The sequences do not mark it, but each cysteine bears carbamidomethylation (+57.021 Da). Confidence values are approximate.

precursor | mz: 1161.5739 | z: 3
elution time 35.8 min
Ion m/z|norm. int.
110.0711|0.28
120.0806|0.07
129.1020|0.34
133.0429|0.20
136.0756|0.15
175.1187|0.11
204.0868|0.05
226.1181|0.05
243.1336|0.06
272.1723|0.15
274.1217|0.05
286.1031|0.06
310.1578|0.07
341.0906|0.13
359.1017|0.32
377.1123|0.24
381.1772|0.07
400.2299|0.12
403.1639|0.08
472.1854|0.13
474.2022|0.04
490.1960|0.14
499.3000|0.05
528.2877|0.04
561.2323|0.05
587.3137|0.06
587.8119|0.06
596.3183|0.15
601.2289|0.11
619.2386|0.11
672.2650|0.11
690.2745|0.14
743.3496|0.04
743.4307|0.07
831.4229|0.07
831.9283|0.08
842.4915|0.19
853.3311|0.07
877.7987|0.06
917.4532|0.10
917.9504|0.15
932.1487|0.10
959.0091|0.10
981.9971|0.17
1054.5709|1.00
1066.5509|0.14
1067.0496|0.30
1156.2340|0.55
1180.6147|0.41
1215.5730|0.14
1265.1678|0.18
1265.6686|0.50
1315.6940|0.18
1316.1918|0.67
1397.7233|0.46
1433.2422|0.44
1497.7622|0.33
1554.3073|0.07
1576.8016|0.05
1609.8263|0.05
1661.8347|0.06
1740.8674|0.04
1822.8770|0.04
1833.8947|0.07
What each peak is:
175.1187	y(1)
272.1723	y(2)
400.2299	y(3)
499.3000	y(4)
743.4307	y(6)
842.4915	y(7)
1054.5709	y(9)
596.3183	y(10)^2+
1661.8347	y(14)
831.4229	y(14)^2+
1833.8947	y(16)
917.4532	y(16)^2+
1066.5509	y(19)^2+
1265.1678	y(23)^2+
1315.6940	y(24)^2+
377.1123	b(3)
490.1960	b(4)
619.2386	b(5)
690.2745	b(6)
853.3311	b(7)
587.3137	y(10)-H2O^2+
587.8119	y(10)-NH3^2+
359.1017	b(3)-H2O
472.1854	b(4)-H2O
601.2289	b(5)-H2O
672.2650	b(6)-H2O
226.1181	internal QP
243.1336	internal LE
274.1217	internal CL
403.1639	internal CLE
474.2022	internal CLEA
110.0711	imm(H)
133.0429	imm(C(cam))
136.0756	imm(Y)
831.9283	y(14)^2+ M+1
917.9504	y(16)^2+ M+1
1067.0496	y(19)^2+ M+1
1265.6686	y(23)^2+ M+1
First choice: ESCLEAYTGIVQGLKGDQENVHPDVMLVQPR, 99%
Modifications: only the fixed ones
Calculated monoisotopic mass: 3481.6970 Da
Share of listed intensity explained: 57%
Cleavages seen: 17 of 30
Source protein: Importin subunit beta-1 (KPNB1, Q14974)
Protein positions: 763-793
Species: Homo sapiens
Neutral mass: 3481.700 Da
Residues the ladder does not order: E1-C3, G9-Q12, G13-K15, G16-D17, Q18-V21, P23-D24, M26-L27

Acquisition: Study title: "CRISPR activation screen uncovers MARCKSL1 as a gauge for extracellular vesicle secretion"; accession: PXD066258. In terms of species, the sample is from Homo sapiens. The enzyme used for digestion was trypsin. Fragmentation used: HCD.